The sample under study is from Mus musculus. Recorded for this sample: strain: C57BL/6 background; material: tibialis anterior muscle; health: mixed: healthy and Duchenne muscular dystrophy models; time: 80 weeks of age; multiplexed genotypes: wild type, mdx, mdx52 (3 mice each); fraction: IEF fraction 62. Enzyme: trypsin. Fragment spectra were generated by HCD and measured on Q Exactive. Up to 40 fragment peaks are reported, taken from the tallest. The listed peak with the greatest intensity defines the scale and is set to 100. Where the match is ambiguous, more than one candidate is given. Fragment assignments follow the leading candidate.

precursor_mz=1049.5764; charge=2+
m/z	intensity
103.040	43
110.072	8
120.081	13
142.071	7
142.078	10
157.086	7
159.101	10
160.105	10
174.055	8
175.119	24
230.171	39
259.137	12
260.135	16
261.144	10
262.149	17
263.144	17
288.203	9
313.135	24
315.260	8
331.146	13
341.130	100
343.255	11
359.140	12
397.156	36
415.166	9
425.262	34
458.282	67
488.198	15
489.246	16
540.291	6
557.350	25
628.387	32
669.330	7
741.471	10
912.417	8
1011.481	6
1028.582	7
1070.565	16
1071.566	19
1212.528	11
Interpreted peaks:
175.12  y1 +R
288.20  y2 +L
1070.57  y9
343.26  b1 +[TMT6plex]-L
458.28  b2 +D
557.35  b3 +V
628.39  b4 +A
741.47  b5 +I
1028.58  b8 +TGE
489.25  y3-NH3
315.26  a1
230.17  tag ion
1071.57  y9 13C
Best candidate: [TMT6plex]-LDVAITGEPPPTATW[Dioxidation]LR
Assignment confidence: fairly confident
Monoisotopic mass: 2097.1309 Da
Precursor error: +3.5 ppm
Protein: Myosin-binding protein C, fast-type (Mybpc2, Q5XKE0)
Protein's organism: Mus musculus
Stretches of unproven order: T6-E8, P9-W15